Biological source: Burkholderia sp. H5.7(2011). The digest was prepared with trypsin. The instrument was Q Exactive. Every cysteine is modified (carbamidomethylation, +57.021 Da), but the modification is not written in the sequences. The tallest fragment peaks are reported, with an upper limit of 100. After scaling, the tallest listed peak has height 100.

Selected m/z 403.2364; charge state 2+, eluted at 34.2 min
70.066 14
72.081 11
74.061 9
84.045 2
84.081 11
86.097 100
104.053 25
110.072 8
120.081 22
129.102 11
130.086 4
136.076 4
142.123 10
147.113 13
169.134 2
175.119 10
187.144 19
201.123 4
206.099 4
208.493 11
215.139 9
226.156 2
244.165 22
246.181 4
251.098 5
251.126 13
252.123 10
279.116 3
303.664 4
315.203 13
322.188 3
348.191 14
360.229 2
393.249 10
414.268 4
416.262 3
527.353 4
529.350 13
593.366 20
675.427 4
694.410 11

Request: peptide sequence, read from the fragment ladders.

The precursor ion at m/z 403.2364 carries charge 2+, so its neutral mass is 804.458 Da.

y series | from C-terminus | start H2O + H+ (19.018):
y1 147.113: +128.095 = K
y2 244.165: +97.052 = P
y3 315.203: +71.038 = A
y4 414.268: +99.065 = V
y5 527.353: +113.085 = L/I
Subtract the last y ion from the whole peptide (MH+): 278.11 = a gap that may be F + M (this step gives no order)

That gives [278.11 Da]LVAPK; these steps do not settle the rest. L = Leu or Ile.

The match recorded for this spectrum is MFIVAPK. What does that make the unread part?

278.11 = MF (calculated 278.109)
Whole peptide: calculated 804.457 Da, measured 804.458.

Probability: 0.99
Assignments: y1 at 147.11; y2 at 244.17; y3 at 315.20; y4 at 414.27; y5 at 527.35; b2 at 279.12; y1-H2O at 129.10; y1-NH3 at 130.09; y2-H2O at 226.16; internal FIV at 360.23; immonium P at 70.07; immonium V at 72.08; immonium K-NH3 at 84.08; immonium L/I at 86.10; immonium M at 104.05; immonium F at 120.08